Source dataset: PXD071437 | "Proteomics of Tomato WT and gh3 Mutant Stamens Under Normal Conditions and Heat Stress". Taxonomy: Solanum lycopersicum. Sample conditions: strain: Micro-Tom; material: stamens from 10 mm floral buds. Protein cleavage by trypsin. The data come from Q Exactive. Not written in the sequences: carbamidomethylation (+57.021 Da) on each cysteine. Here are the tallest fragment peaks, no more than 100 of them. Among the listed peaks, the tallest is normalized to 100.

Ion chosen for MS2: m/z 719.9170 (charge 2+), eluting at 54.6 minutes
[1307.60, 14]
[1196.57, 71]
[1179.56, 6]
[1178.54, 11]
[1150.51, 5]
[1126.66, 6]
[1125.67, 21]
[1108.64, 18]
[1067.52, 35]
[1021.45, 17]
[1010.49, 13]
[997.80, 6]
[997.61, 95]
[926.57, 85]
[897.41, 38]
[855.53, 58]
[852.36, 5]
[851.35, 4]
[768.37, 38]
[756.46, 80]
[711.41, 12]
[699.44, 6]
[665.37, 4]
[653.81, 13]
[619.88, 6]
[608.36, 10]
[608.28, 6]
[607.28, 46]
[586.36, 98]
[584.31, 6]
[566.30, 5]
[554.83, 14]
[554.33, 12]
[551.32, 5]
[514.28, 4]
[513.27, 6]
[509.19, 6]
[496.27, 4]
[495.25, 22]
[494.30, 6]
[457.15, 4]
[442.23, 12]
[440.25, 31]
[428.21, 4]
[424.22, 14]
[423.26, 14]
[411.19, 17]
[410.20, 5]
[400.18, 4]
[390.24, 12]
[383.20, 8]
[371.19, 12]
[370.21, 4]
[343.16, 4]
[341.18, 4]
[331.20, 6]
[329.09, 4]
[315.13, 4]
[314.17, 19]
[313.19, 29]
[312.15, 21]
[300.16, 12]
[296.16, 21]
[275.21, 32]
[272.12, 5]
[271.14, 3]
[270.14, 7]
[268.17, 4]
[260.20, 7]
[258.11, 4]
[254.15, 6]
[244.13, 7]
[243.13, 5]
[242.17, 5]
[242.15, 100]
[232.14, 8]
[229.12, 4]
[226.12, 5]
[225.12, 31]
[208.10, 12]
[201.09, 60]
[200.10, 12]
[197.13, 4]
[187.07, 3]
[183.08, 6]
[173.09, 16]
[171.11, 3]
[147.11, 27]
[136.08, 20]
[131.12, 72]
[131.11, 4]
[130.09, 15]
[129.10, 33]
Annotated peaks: y1 = 147.11, y2 = 275.21, y3 = 390.24, y5 = 586.36, y6 = 699.44, y7 = 756.46, y8 = 855.53, y9 = 926.57, y10 = 997.61, y11 = 1125.67, y12++ = 619.88, b2 = 201.09, b3 = 314.17, b4 = 442.23, b5 = 513.27, b6 = 584.31, y1-H2O = 129.10, y1-NH3 = 130.09, y11-NH3 = 1108.64, y11-H2O++ = 554.33, y11-NH3++ = 554.83, b2-H2O = 183.08, b3-H2O = 296.16, b4-H2O = 424.22, b5-H2O = 495.25, b6-H2O = 566.30, a2 = 173.09, parent-NH3++ = 711.41, internal AV = 171.11, internal PV = 197.13, internal QA = 200.10, internal DK = 244.13, internal GLP = 268.17, internal PVD = 312.15, internal ALQ = 313.19, internal PVDK = 440.25
Likeliest peptide: EALQAAVGLPVDKK [very high]
Modifications: none
Molecular formula: C64H111N17O20
Matched intensity: 54%
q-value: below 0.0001
Another precursor seems to contribute: LQEGLECGGAYLK/2 at m/z 719.36, with b2 = 242.15, y2 = 260.20, b3 = 371.19, y3 = 423.26, b4 = 428.21, y4 = 494.30, y5 = 551.32, y7 = 768.37, y8 = 897.41, y9 = 1010.49, y10 = 1067.52, y11 = 1196.57